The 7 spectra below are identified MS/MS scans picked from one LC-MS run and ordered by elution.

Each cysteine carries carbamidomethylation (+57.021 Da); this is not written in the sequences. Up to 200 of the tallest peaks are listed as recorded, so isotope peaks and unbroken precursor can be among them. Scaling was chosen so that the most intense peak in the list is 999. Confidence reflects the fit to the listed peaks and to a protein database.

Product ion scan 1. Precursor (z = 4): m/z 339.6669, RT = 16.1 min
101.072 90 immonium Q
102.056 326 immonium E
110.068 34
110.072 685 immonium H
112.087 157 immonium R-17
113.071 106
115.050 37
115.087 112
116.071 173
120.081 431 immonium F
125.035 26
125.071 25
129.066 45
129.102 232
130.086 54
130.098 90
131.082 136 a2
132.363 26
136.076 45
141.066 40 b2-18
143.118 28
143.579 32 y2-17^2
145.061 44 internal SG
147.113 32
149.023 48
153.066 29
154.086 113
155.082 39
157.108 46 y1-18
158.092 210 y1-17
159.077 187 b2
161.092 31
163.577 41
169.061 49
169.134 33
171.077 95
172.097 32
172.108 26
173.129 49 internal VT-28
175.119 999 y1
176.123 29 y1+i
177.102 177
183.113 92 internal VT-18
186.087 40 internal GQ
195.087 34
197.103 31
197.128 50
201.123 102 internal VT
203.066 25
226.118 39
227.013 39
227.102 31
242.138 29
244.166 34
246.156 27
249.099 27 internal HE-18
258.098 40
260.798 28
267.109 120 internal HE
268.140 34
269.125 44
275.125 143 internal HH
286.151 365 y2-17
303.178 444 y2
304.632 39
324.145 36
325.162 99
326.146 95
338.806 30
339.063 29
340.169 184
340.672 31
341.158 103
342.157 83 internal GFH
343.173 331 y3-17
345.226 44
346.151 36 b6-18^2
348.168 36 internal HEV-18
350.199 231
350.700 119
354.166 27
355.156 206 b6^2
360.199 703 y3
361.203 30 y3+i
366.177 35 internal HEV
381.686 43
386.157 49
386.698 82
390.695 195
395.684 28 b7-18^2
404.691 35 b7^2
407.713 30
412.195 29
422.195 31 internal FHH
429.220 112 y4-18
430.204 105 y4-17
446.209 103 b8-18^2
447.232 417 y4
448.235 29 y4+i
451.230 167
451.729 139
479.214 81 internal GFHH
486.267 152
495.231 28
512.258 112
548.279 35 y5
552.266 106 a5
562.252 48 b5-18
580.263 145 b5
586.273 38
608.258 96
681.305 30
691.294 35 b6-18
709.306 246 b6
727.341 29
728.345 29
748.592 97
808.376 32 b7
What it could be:
1. TGFHHEVTSGQR, 99%
Intensity explained: 63%

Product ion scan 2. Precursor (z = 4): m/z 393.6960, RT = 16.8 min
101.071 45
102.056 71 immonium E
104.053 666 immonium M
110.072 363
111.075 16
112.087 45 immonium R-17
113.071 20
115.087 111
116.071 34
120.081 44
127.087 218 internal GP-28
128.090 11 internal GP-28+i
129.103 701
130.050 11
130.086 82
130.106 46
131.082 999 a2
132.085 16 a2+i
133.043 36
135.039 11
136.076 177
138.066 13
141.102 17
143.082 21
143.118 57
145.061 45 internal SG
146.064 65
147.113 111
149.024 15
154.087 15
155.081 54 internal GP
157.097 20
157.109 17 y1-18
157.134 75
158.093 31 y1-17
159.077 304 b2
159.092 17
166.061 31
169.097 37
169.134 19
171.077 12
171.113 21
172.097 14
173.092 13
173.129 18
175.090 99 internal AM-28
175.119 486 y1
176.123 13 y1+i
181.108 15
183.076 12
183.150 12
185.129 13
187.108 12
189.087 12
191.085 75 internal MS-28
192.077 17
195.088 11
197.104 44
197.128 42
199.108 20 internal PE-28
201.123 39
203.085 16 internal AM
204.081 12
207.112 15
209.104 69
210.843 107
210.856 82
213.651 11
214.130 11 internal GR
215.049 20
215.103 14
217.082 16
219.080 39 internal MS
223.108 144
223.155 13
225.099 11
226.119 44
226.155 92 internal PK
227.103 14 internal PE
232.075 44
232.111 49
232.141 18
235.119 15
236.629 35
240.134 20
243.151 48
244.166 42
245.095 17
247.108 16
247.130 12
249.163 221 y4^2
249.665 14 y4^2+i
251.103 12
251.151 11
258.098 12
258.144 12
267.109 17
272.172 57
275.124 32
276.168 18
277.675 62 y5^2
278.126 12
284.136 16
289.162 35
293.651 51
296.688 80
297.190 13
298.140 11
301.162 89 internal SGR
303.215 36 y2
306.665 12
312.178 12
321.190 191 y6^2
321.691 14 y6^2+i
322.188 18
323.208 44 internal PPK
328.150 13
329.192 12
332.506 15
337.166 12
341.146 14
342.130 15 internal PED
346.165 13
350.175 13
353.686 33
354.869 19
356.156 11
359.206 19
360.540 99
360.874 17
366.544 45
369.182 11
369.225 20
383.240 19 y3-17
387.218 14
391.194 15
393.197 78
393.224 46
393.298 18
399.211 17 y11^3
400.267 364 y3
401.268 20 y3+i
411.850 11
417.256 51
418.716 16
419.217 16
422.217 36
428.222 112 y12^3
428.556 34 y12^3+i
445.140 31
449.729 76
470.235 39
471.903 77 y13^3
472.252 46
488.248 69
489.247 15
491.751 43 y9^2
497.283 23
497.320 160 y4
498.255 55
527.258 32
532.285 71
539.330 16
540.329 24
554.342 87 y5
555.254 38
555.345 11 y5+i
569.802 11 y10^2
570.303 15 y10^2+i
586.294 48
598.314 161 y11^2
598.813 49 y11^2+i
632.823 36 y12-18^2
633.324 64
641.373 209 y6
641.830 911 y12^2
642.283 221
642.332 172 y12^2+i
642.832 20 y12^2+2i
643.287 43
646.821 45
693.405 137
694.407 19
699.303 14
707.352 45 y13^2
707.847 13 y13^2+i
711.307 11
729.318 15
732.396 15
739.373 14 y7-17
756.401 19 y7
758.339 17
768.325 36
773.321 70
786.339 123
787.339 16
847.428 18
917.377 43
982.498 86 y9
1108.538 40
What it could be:
1. SAMSGRPEDSGPPKR, 99%
Intensity explained: 53%

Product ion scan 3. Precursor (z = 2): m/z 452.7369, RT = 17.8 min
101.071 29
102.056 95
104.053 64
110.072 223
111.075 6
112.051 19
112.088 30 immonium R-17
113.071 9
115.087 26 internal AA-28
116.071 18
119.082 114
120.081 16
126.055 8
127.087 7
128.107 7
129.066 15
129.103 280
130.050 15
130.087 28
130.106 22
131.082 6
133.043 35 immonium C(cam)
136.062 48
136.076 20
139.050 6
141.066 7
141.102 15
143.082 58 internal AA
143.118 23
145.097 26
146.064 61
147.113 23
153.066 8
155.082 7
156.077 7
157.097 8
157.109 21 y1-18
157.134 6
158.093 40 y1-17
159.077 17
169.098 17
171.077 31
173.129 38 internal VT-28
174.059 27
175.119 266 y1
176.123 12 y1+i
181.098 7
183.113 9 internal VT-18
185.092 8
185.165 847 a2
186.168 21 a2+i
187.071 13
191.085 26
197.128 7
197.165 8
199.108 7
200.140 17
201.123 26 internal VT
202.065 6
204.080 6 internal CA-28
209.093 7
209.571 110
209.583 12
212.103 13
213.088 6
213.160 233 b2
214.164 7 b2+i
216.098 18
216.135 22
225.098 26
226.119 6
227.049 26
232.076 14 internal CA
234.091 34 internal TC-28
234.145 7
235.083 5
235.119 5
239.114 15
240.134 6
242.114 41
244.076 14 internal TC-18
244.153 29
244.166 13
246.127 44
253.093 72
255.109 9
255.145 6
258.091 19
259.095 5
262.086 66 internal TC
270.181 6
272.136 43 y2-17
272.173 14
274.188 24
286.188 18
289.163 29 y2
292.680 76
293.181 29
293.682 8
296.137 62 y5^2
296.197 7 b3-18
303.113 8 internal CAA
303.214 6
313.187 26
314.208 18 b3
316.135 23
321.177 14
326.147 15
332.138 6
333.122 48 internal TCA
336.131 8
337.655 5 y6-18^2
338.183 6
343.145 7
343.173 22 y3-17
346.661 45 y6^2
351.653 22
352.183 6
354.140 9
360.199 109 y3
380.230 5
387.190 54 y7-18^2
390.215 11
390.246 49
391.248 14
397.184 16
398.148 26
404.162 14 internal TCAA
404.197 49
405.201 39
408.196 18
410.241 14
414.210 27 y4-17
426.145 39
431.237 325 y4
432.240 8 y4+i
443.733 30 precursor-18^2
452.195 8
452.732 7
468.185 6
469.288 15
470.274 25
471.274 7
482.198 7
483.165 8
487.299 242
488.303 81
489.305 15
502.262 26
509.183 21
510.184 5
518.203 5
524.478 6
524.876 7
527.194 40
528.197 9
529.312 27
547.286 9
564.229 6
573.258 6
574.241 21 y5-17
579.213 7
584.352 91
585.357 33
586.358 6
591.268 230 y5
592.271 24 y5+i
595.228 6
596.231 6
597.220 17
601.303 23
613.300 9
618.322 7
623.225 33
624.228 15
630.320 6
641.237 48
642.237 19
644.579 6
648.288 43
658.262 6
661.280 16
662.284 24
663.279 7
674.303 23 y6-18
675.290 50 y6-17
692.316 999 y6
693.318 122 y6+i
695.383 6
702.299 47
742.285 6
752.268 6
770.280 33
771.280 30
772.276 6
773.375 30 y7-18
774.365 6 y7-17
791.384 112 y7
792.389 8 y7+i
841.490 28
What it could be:
1. LVTCAANR, 99%
Intensity explained: 53%

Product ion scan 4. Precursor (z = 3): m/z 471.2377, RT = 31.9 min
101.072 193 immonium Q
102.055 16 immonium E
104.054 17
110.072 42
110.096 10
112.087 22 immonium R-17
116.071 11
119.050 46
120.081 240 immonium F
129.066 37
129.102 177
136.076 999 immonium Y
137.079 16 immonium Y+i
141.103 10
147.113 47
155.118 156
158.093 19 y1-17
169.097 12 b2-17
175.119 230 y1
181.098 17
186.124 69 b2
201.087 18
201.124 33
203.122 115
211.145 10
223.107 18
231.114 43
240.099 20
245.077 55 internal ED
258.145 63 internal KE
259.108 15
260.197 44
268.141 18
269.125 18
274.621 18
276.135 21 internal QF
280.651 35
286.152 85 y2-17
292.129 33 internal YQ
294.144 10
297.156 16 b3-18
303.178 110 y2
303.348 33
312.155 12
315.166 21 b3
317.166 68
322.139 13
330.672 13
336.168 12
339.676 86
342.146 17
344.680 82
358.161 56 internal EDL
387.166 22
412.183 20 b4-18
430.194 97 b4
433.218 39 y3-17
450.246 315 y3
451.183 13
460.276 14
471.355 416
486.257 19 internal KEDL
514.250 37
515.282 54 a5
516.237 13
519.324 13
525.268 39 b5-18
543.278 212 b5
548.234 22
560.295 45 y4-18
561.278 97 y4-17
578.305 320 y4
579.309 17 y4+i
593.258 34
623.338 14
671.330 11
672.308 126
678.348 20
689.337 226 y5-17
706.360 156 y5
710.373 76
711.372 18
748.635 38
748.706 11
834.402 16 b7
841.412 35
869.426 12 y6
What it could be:
1. GKEDLYQQFQR, 99%
Intensity explained: 64%

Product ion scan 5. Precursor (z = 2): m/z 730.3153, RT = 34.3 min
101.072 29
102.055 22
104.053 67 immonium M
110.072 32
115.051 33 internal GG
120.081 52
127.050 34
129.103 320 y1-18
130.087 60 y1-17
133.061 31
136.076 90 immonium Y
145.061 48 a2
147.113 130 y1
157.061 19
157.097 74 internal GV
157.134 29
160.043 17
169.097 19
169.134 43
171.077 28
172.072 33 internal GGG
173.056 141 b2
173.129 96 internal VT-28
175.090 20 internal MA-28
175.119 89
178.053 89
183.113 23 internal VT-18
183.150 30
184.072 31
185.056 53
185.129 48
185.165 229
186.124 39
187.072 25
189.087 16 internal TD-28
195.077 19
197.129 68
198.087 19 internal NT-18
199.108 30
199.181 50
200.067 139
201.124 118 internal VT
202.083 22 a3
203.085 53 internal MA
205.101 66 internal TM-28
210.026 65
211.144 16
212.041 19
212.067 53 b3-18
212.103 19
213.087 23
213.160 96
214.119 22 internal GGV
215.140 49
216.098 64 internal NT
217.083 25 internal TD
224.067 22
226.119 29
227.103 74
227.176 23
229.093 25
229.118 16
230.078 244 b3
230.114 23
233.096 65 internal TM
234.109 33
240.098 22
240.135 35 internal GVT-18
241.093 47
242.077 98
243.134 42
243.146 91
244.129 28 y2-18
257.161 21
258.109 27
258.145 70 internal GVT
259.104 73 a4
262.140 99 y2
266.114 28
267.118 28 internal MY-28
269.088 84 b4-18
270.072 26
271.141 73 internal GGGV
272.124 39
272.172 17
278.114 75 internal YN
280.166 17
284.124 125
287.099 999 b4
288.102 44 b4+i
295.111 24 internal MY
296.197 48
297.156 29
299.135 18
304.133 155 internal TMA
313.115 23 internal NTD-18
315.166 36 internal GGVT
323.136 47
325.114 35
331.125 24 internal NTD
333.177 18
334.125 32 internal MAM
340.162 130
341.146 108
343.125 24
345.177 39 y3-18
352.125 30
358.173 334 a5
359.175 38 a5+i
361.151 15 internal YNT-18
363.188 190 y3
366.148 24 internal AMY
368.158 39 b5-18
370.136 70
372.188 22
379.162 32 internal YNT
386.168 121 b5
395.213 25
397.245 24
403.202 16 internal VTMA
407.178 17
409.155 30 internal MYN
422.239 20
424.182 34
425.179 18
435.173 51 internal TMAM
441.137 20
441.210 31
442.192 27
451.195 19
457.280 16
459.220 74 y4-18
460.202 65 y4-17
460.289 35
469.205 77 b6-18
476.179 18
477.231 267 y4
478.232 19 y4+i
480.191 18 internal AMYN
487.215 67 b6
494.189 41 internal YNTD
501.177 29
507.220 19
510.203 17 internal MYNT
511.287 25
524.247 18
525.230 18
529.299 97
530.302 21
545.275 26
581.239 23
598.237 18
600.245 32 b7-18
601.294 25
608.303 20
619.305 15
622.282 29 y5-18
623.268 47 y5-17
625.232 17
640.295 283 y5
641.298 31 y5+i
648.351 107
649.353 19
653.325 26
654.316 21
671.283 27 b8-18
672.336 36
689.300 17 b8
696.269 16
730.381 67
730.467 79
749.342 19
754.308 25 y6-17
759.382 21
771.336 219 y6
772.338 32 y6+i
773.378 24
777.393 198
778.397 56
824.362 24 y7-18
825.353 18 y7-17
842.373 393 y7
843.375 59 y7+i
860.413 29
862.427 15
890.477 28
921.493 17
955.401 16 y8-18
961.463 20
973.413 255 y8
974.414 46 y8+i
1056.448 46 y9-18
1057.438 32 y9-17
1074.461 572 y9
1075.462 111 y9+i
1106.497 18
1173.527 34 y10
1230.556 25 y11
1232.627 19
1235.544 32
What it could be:
1. DGGGVTMAMYNTDK, 99%
Intensity explained: 63%

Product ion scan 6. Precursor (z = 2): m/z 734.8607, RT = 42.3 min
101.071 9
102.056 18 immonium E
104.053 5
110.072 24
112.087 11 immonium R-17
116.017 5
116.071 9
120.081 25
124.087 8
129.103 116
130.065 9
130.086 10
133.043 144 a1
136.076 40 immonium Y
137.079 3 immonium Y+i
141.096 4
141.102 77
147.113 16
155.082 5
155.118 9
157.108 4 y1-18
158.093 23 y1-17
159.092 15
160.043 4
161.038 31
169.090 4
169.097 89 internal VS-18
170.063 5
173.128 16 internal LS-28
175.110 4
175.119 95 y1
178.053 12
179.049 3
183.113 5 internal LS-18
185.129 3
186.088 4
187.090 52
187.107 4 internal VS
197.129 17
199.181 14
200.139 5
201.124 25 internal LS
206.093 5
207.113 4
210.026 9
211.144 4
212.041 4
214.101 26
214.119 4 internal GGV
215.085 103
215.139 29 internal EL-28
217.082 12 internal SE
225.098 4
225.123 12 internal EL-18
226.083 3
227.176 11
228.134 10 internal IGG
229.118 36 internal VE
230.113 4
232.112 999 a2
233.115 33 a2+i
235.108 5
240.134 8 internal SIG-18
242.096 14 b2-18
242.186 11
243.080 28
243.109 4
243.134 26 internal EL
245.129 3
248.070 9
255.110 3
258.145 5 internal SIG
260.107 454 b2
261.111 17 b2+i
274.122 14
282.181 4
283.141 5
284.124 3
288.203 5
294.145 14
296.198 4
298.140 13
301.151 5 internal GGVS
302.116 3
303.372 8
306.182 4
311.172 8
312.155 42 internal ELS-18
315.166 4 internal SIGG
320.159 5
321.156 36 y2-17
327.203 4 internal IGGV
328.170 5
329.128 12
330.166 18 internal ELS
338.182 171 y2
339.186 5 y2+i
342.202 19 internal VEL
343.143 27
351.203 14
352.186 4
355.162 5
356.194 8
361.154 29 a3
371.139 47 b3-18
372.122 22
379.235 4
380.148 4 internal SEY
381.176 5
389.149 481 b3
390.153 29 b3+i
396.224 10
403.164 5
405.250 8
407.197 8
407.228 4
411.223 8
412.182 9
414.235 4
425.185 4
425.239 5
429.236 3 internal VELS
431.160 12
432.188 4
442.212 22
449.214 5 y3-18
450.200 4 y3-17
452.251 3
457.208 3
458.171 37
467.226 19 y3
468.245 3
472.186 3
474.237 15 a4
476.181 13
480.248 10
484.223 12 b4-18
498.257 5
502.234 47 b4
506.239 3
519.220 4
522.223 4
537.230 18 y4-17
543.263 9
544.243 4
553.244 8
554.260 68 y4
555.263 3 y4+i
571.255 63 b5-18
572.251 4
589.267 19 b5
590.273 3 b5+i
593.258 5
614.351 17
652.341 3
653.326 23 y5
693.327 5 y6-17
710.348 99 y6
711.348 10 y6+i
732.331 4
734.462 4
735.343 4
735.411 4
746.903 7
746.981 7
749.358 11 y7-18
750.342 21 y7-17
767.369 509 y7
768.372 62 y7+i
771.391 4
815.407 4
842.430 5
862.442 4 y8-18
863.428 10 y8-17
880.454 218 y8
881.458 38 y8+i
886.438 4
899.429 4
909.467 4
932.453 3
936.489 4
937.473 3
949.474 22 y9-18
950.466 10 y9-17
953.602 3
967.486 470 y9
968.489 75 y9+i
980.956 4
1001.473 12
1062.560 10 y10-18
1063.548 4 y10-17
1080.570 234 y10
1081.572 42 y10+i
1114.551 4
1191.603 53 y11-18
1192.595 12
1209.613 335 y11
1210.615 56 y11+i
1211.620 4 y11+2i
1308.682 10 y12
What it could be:
1. CVELSIGGVSEYR, 99%
Intensity explained: 81%

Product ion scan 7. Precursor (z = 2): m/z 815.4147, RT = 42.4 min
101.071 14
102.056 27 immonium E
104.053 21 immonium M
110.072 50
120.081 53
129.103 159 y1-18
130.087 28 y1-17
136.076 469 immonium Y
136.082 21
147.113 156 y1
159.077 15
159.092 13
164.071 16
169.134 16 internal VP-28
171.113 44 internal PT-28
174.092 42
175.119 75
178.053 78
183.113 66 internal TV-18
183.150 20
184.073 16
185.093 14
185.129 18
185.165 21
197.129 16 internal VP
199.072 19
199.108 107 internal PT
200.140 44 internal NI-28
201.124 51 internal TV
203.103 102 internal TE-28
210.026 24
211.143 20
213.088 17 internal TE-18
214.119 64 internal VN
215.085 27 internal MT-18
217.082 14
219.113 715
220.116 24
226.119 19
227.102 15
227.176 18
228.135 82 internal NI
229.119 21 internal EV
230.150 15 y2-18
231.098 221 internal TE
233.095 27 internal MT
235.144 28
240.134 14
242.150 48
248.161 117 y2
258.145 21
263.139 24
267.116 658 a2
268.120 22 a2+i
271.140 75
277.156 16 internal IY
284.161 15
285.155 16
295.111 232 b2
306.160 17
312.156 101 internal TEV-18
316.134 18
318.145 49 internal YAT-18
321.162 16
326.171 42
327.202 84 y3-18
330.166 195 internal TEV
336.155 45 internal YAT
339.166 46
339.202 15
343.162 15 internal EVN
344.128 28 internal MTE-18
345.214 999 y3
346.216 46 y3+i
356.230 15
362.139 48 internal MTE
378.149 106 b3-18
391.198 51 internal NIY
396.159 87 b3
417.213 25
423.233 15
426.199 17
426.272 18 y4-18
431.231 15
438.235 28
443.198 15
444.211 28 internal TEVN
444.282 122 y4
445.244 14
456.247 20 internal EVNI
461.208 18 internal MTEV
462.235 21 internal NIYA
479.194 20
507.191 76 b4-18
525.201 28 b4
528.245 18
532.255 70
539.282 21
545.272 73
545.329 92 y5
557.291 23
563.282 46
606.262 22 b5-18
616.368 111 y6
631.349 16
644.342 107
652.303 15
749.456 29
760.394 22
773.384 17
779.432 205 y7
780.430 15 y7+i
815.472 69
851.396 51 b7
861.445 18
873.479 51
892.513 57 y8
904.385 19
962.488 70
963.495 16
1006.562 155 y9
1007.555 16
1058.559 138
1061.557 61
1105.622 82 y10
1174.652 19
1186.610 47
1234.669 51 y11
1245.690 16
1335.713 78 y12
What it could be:
1. YMTEVNIYATVPTK, 99%
Intensity explained: 67%
Probably mixed in: VGNLAIVTQSAEITGR (2+, m/z 814.95): y1 175.119, b3 271.140, y8 861.445, y9 962.488, y10 1061.557

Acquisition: The analysed material came from Macrostomum lignano. The sample: strain: DV1; material: tail tissue; extract: deglycosylated. Cleaved with trypsin. The peptide ions were fragmented by HCD; the mass spectrometer was Q Exactive.